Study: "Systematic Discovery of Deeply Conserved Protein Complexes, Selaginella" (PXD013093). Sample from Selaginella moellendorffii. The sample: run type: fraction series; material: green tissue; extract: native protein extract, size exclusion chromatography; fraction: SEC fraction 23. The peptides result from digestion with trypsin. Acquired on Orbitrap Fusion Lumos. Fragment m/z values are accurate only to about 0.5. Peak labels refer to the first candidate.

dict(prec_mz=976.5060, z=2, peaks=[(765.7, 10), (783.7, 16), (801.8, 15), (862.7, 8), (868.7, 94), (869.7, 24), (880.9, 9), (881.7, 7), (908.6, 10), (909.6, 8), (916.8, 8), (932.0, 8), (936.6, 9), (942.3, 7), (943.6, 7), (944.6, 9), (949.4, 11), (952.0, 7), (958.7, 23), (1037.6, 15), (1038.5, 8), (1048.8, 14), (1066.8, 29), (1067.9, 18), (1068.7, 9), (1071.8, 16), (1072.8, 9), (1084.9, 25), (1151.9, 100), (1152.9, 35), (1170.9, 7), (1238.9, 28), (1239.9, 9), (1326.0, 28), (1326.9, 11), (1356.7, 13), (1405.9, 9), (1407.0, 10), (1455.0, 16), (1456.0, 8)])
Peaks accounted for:
y(8)	868.7
y(11) +PSV	1151.9
y(12) +S	1238.9
y(13) +S	1326.0
y(14) +E	1455.0
b(8)	801.8
b(11) +PSV	1084.9
b(8)-H2O	783.7
b(11)-H2O	1066.8
y(8) 13C	869.7
b(11)-H2O 13C	1067.9
y(11) 13C	1152.9
y(12) 13C	1239.9
y(13) 13C	1326.9
y(14) 13C	1456.0
Peptide call: LASILESSPSVPSFSAMTK
Reliability: 90%
Mods: none | Precursor mass error: +0.1 ppm | Bonds covered: 5 of 18 | Precursor neutral mass: 1950.997 Da